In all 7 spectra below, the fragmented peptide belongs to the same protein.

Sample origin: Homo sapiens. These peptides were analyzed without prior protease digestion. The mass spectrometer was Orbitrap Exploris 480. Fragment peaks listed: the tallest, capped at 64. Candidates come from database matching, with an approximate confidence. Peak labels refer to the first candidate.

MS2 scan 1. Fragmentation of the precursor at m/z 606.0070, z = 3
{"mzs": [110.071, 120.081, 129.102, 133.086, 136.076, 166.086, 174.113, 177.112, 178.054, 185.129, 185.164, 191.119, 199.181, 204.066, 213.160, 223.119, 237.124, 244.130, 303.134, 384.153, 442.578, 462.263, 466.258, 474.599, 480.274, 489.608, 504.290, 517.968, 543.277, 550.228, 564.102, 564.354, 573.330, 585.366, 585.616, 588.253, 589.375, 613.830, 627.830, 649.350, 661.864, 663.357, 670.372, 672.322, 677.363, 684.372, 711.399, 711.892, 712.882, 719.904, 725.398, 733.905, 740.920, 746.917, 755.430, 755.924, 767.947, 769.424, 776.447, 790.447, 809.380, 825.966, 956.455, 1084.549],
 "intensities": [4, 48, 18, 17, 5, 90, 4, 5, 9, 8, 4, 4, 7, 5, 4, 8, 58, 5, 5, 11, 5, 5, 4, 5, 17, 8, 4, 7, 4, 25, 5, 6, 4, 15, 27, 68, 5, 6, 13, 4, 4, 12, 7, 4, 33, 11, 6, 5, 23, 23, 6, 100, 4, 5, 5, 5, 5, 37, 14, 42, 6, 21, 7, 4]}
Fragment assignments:
166.086 y1 +F
237.124 y2 +A
244.130 b2 +KD
543.277 b5 +LGE
672.322 b6 +E
809.380 b7 +H
956.455 b8 +F
1084.549 b9 +K
627.830 b11 2+ +GL
677.363 b12 2+ +V
733.905 b13 2+ +L
790.447 b14 2+ +I
825.966 b15 2+ +A
725.398 b13-NH3 2+
185.129 IA internal
185.164 LV-CO internal
213.160 LV internal
110.071 immonium H
120.081 immonium F
Likeliest peptide: KDLGEEHFKGLVLIAF [very high]

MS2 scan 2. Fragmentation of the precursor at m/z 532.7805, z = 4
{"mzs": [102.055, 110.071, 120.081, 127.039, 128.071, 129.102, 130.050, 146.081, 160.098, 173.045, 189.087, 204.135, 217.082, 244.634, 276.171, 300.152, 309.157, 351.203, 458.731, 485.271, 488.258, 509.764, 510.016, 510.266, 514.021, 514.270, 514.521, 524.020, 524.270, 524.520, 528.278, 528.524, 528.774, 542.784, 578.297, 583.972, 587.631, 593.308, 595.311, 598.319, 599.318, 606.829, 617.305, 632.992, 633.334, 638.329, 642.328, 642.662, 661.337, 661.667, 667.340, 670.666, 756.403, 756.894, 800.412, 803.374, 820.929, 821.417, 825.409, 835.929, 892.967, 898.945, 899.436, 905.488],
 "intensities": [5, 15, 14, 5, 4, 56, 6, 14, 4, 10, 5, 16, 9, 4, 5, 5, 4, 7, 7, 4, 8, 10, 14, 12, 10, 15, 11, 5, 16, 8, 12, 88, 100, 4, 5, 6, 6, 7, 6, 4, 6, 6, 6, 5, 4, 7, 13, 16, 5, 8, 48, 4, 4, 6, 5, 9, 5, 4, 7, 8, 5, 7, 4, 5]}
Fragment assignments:
204.135 y2 +KG
351.203 y3 +F
488.258 y4 +H
244.634 y4 2+
617.305 y5 +E
309.157 y5 2+
803.374 y7 +GE
458.731 y8 2+ +L
800.412 y13 2+
835.929 y14 2+ +A
595.311 y15 3+ +I
638.329 y16 3+ +E
667.340 y17 3+ +S
485.271 b8 2+
606.829 b10 2+ +KD
756.403 b13 2+ +LGE
820.929 b14 2+ +E
593.308 b15 3+ +H
642.328 b16 3+ +F
300.152 y5-H2O 2+
899.436 y8-NH3
598.319 b10-NH3 2+
528.278 precursor-H2O 4+
528.524 precursor-NH3 4+
189.087 SE-CO internal
217.082 SE internal
276.171 FK internal
102.055 immonium E
110.071 immonium H
120.081 immonium F
528.774 precursor-NH3 4+ iso1
642.662 b16 3+ iso1
Likeliest peptide: KSEIAHRFKDLGEEHFKG [very high]

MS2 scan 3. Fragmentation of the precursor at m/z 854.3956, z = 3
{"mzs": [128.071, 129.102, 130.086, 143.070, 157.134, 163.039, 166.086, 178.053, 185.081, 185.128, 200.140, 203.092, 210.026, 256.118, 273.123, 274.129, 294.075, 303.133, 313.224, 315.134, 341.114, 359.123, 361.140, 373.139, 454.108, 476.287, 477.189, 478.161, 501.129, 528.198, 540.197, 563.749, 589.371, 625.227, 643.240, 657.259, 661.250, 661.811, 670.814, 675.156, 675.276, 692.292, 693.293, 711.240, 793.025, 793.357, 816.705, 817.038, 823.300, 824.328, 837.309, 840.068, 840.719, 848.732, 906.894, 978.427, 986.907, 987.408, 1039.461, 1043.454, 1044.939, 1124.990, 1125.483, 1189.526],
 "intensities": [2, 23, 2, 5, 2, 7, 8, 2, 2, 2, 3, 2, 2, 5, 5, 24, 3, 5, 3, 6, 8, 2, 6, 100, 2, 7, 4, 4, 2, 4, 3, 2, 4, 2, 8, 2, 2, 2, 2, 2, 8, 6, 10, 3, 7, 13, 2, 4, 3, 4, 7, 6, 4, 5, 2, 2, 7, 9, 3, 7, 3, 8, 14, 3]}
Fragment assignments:
294.075 y2 +C(+57.02)D
454.108 y3 +C(+57.02)
711.240 y5 +KE
824.328 y6 +L
1039.461 y8 +SK
563.749 y9 2+ +S
670.814 y11 2+ +TI
906.894 y15 2+
986.907 y16 2+ +C(+57.02)
1043.454 y17 2+ +I
1124.990 y18 2+ +Y
793.025 y19 3+ +K
816.705 y20 3+ +A
185.128 b2 +LA
313.224 b3 +K
476.287 b4 +Y
589.371 b5 +I
661.811 b11 2+
157.134 a2
793.357 y19 3+ iso1
817.038 y20 3+ iso1
987.408 y16 2+ iso1
1125.483 y18 2+ iso1
Likeliest peptide: LAKYIC(+57.02)DNQDTISSKLKEC(+57.02)C(+57.02)D [very high]

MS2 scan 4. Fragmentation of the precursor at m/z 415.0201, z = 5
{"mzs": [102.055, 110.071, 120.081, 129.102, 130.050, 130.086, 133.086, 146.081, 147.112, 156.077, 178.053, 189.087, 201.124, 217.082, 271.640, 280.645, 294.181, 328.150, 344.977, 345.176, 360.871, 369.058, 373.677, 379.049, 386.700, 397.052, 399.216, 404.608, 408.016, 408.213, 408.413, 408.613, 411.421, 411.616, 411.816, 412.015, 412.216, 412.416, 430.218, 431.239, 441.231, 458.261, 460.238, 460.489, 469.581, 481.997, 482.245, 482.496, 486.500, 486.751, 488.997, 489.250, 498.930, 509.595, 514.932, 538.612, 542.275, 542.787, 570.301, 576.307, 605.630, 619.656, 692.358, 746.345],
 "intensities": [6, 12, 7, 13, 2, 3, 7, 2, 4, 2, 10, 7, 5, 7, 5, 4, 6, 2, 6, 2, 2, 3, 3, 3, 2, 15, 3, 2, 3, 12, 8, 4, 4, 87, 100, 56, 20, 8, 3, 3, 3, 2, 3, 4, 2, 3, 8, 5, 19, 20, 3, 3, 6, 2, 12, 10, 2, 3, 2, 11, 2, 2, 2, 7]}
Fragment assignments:
147.112 y1 +K
294.181 y2 +F
431.239 y3 +H
280.645 y4 2+ +E
746.345 y6 +GE
373.677 y6 2+
430.218 y7 2+ +L
514.932 y12 3+
538.612 y13 3+ +A
576.307 y14 3+ +I
345.176 b3 +KSE
458.261 b4 +I
129.102 y1-H2O
130.086 y1-NH3
542.275 y4-H2O
271.640 y4-H2O 2+
328.150 b3-NH3
441.231 b4-NH3
411.421 precursor-H2O 5+
411.616 precursor-NH3 5+
102.055 immonium E
110.071 immonium H
120.081 immonium F
411.816 precursor-NH3 5+ iso1
412.015 precursor-NH3 5+ iso2
412.216 precursor-NH3 5+ iso3
Likeliest peptide: KSEIAHRFKDLGEEHFK [very high]

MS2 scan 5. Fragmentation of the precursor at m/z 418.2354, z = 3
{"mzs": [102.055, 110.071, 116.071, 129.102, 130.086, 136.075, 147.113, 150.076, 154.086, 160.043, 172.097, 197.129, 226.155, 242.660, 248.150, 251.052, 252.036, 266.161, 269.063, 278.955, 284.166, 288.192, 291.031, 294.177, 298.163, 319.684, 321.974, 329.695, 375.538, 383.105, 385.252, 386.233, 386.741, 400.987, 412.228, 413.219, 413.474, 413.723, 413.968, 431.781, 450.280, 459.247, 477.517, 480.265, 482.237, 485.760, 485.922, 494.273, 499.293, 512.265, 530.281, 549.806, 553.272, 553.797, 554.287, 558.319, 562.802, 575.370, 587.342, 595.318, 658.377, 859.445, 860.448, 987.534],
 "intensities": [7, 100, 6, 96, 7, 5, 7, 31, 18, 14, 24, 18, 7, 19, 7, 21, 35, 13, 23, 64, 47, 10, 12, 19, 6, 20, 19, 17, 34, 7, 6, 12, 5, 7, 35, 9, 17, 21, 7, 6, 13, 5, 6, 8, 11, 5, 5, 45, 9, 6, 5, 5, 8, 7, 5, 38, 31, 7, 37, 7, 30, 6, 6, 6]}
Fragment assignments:
147.113 y1 +K
294.177 y2 +F
450.280 y3 +R
587.342 y4 +H
658.377 y5 +A
329.695 y5 2+
386.233 y6 2+ +I
987.534 y8 +SE
494.273 y8 2+
558.319 y9 2+ +K
266.161 b2 +HK
482.237 b4 +SE
595.318 b5 +I
298.163 b5 2+
480.265 b8 2+ +AHR
553.797 b9 2+ +F
129.102 y1-H2O
130.086 y1-NH3
485.760 y8-NH3 2+
549.806 y9-NH3 2+
248.150 b2-H2O
412.228 precursor-H2O 3+
102.055 immonium E
110.071 immonium H
Likeliest peptide: HKSEIAHRFK [very high]

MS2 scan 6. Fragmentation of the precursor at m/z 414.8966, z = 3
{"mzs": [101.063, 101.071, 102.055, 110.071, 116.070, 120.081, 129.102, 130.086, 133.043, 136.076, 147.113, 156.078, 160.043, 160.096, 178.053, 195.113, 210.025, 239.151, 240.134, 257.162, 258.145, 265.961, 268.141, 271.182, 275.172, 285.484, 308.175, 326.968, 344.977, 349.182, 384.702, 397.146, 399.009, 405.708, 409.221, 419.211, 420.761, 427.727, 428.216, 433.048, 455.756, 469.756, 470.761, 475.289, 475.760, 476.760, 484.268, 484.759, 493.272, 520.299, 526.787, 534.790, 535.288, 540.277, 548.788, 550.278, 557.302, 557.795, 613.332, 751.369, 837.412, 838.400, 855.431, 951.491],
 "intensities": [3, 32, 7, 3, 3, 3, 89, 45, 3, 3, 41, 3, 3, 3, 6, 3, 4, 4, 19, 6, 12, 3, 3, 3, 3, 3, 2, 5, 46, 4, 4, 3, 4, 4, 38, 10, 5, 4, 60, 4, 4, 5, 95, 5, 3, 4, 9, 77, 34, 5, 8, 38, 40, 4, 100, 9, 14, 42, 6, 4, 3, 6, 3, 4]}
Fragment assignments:
147.113 y1 +K
275.172 y2 +Q
475.289 y4 +SI
268.141 b2 +(-17.03)-QR
349.182 b5 2+ +LRC(+57.02)
384.702 b6 2+ +A
855.431 b7 +S
428.216 b7 2+
484.759 b8 2+ +I
548.788 b9 2+ +Q
129.102 y1-H2O
130.086 y1-NH3
257.162 y2-H2O
258.145 y2-NH3
520.299 b4-NH3
751.369 b6-NH3
837.412 b7-H2O
838.400 b7-NH3
419.211 b7-H2O 2+
951.491 b8-NH3
475.760 b8-H2O 2+
540.277 b9-NH3 2+
409.221 precursor-NH3 3+
101.071 immonium Q
133.043 immonium C(cam)
Likeliest peptide: (-17.03)-QRLRC(+57.02)ASIQK [very high]

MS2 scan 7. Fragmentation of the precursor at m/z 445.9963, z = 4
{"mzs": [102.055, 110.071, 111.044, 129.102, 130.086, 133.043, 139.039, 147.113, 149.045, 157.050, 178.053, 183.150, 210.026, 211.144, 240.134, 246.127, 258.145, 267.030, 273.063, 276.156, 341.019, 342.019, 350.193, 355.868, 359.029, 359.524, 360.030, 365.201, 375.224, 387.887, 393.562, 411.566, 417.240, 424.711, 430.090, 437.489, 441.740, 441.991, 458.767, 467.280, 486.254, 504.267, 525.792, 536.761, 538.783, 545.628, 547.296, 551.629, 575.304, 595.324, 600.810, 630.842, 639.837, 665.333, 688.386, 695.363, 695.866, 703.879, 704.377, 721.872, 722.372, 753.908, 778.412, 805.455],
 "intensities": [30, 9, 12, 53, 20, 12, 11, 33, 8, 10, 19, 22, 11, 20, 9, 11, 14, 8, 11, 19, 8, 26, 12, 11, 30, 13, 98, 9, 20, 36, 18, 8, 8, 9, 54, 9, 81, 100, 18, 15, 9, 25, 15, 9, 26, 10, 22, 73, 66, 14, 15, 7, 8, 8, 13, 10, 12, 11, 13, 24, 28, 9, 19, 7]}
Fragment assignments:
147.113 y1 +K
276.156 y2 +E
375.224 y3 +V
504.267 y4 +E
575.304 y5 +A
688.386 y6 +I
424.711 y7 2+ +C(+57.02)
536.761 y9 2+ +SH
600.810 y10 2+ +K
665.333 y11 2+ +E
721.872 y12 2+ +L
778.412 y13 2+ +L
551.629 y14 3+ +P
467.280 b8 2+
547.296 b9 2+ +C(+57.02)
365.201 b9 3+
703.879 b12 2+ +IAE
545.628 b14 3+ +VE
129.102 y1-H2O
130.086 y1-NH3
258.145 y2-H2O
486.254 y4-H2O
458.767 b8-NH3 2+
538.783 b9-NH3 2+
595.324 b10-NH3 2+
630.842 b11-NH3 2+
695.363 b12-NH3 2+
441.740 precursor-NH3 4+
183.150 PL-CO internal
211.144 PL internal
102.055 immonium E
110.071 immonium H
133.043 immonium C(cam)
441.991 precursor-NH3 4+ iso1
695.866 b12-NH3 2+ iso1
704.377 b12 2+ iso1
722.372 y12 2+ iso1
Likeliest peptide: KPLLEKSHC(+57.02)IAEVEK [very high]

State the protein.
Albumin (ALB, P02769, Bos taurus).

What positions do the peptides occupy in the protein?
HKSEIAHRFK (27-36), KSEIAHRFKDLGEEHFK (28-44), KSEIAHRFKDLGEEHFKG (28-45), KDLGEEHFKGLVLIAF (36-51), QRLRCASIQK (219-228), LAKYICDNQDTISSKLKECCD (283-303), KPLLEKSHCIAEVEK (304-318).

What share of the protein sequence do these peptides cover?
Coverage 12% (71/607 residues).